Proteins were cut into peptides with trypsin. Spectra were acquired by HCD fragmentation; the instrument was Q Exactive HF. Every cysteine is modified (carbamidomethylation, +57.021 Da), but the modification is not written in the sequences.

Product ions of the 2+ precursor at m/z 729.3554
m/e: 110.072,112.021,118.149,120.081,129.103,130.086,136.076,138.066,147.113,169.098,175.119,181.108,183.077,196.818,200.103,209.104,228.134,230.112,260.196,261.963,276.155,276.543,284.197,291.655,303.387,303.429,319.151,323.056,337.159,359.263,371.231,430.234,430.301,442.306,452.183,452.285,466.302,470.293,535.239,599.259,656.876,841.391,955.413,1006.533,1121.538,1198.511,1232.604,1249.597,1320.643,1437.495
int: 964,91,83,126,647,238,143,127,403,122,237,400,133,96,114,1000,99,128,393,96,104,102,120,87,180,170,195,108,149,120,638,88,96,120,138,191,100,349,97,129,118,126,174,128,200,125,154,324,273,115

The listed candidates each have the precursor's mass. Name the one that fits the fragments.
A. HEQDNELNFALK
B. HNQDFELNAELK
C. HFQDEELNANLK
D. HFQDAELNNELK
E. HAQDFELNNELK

E, namely HAQDFELNNELK.

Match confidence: 99%
Assigned peaks: b2 209.10, immonium H 110.07, y1-H2O 129.10, y3-H2O 371.23, y1 147.11, a2 181.11, y2 260.20, y10 1249.60, y11 1320.64, y1-NH3 130.09, y9 1121.54, b3-H2O 319.15, b8 955.41, b3 337.16, b4 452.18, b5 599.26, y8 1006.53, b7 841.39, immonium F 120.08, b10 1198.51, internal AQ 200.10, internal LN 228.13, b9²⁺ 535.24, y7²⁺ 430.23